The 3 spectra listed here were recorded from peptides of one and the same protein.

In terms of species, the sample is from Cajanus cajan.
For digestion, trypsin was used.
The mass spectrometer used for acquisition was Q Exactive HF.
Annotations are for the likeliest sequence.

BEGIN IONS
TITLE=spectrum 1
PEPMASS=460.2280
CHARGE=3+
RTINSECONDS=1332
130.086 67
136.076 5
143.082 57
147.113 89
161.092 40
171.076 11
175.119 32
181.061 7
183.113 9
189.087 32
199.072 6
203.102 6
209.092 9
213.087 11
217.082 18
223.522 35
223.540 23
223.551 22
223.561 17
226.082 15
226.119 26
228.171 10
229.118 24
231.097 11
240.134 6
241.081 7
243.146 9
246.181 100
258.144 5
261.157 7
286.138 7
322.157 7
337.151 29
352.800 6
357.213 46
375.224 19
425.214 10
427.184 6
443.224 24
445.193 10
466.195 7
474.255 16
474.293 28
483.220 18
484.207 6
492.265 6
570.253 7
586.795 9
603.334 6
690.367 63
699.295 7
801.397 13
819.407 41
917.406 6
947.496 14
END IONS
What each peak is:
147.113	y(1) +K
246.181	y(2) +V
375.224	y(3) +E
474.293	y(4) +V
603.334	y(5) +E
690.367	y(6) +S
819.407	y(7) +E
947.496	y(8) +K
474.255	y(8)++
189.087	b(2) +ST
130.086	y(1)-NH3
228.171	y(2)-H2O
357.213	y(3)-H2O
801.397	y(7)-H2O
586.795	y(10)-H2O++
171.076	b(2)-H2O
161.092	a(2)
199.072	ES-H2O internal
203.102	TE-CO internal
213.087	TE-H2O internal
217.082	ES internal
229.118	EV internal
231.097	TE internal
240.134	KE-H2O internal
243.146	NK internal
258.144	KE internal
445.193	ESEV internal
Hits:
1. STENKESEVEVK (confident)

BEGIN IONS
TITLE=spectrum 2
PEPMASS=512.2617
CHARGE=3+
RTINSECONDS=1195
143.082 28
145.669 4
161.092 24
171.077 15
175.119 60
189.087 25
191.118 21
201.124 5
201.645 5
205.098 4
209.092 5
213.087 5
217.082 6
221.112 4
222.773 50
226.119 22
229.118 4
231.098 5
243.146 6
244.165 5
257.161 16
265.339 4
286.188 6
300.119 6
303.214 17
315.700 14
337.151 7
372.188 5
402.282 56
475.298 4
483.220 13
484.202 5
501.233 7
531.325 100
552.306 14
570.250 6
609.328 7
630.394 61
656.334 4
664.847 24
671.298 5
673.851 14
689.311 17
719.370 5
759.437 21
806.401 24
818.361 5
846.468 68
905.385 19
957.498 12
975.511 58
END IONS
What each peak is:
175.119	y(1) +R
303.214	y(2) +K
402.282	y(3) +V
201.645	y(3)++
531.325	y(4) +E
630.394	y(5) +V
315.700	y(5)++
759.437	y(6) +E
846.468	y(7) +S
975.511	y(8) +E
552.306	y(9)++ +K
609.328	y(10)++ +N
673.851	y(11)++ +E
189.087	b(2) +ST
689.311	b(6)
905.385	b(8) +SE
286.188	y(2)-NH3
257.161	y(4)-H2O++
957.498	y(8)-H2O
664.847	y(11)-H2O++
171.077	b(2)-H2O
300.119	b(3)-H2O
671.298	b(6)-H2O
161.092	a(2)
201.124	EV-CO internal
213.087	TE-H2O internal
217.082	ES internal
229.118	EV internal
231.098	TE internal
243.146	NK internal
372.188	ENK internal
501.233	ENKE internal
Hits:
1. STENKESEVEVKR (confident)

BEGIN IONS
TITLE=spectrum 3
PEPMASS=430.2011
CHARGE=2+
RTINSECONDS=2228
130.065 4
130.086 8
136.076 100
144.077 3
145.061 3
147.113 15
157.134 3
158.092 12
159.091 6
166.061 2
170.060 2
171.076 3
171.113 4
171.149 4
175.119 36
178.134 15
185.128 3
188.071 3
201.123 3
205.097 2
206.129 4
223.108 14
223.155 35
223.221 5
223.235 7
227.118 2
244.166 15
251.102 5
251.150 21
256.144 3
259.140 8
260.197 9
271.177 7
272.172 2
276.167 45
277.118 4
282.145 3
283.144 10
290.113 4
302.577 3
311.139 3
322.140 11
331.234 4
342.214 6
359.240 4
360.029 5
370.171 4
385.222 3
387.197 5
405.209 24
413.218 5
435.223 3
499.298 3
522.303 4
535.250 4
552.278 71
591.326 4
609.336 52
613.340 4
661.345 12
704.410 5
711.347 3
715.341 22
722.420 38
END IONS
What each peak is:
175.119	y(1) +R
276.167	y(2) +T
405.209	y(3) +E
552.278	y(4) +F
715.341	y(5) +Y
145.061	b(2) +GS
158.092	y(1)-NH3
259.140	y(2)-NH3
387.197	y(3)-H2O
535.250	y(4)-NH3
290.113	b(3)-H2O
223.108	SY-CO internal
251.102	SY internal
277.118	FE internal
283.144	YF-CO internal
311.139	YF internal
136.076	immonium Y
Hits:
1. GSYFETR (confident)

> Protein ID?
Uncharacterized protein (KK1_008025, A0A151U7N2).

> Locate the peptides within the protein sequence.
STENKESEVEVK (358-369), STENKESEVEVKR (358-370), GSYFETR (496-502).

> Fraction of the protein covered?
Sequence coverage is 4% (20 of 520 residues).